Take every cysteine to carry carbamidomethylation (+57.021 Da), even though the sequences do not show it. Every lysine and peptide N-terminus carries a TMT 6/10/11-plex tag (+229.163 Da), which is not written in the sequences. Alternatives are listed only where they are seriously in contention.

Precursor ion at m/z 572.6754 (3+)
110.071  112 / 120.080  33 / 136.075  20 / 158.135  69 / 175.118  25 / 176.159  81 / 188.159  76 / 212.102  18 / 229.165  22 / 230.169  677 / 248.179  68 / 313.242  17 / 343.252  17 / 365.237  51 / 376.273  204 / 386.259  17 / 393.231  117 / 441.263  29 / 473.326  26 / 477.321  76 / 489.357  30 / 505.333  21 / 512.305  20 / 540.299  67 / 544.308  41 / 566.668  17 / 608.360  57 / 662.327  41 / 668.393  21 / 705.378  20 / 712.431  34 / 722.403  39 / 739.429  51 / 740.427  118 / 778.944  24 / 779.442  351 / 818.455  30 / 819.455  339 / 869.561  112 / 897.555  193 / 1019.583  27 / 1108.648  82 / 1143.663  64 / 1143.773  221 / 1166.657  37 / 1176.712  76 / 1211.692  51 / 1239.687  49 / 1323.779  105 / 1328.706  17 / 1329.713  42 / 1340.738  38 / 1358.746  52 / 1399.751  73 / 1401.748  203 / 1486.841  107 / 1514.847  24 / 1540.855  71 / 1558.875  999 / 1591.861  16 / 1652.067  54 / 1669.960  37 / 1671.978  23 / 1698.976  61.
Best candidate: YFKPNMTK
Estimated probability: 0.99
Mods: only the fixed ones | Molecular formula: C72[13C]12H133N14[15N]3O18S | Calculated monoisotopic mass: 1715.0049 Da | Matched intensity: 41% | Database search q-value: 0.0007 | Observed mass: 1715.004 Da | Order taken from the database: none
What each peak is: 376.273 is y1+; 477.321 is y2+; 608.360 is y3+; 722.403 is y4+; 819.455 is y5+; 1176.712 is y6+; 1323.779 is y7+; 393.231 is b1+; 540.299 is b2+; 897.555 is b3+; 1108.648 is b5+; 1239.687 is b6+; 1340.738 is b7+; 705.378 is y4-NH3+; 365.237 is a1+; 512.305 is a2+; 869.561 is a3+; 1211.692 is a6+; 566.668 is p-H2O+++; 120.080 is F immonium; 136.075 is Y immonium; 230.169 is intact tag

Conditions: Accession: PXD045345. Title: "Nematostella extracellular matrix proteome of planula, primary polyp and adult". This one is from Nematostella vectensis. Sample conditions: material: decellularized mesoglea (extracellular matrix). Proteolysis was carried out with trypsin. The instrument in this experiment was Q Exactive.